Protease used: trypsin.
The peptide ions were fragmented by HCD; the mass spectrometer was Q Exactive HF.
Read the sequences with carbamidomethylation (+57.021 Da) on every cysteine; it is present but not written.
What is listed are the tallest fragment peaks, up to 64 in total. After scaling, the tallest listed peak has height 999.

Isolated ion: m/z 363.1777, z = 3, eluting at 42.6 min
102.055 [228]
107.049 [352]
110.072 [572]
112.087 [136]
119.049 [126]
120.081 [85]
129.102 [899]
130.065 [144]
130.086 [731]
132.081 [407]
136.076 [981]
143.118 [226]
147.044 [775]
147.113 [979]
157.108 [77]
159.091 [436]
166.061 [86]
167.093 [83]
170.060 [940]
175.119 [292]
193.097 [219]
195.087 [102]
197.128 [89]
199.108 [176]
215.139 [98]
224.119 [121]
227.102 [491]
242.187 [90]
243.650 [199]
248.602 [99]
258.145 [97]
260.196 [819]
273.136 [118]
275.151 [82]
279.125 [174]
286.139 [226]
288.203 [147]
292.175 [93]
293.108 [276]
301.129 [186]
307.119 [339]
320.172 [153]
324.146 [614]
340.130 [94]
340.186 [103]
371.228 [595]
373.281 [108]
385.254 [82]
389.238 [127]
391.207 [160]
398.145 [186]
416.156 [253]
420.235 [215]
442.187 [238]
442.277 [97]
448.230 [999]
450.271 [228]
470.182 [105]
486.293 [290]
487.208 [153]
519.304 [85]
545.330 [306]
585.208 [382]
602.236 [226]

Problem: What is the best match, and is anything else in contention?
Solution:
1) WHYDPELK - near certain

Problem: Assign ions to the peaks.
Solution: 147.113 -> y1; 260.196 -> y2; 389.238 -> y3; 486.293 -> y4; 243.650 -> y4²⁺; 324.146 -> b2; 487.208 -> b3; 602.236 -> b4; 129.102 -> y1-H2O; 130.086 -> y1-NH3; 242.187 -> y2-H2O; 371.228 -> y3-H2O; 340.186 -> int(PEL); 416.156 -> int(HYD); 102.055 -> immonium E; 110.072 -> immonium H; 136.076 -> immonium Y; 159.091 -> immonium W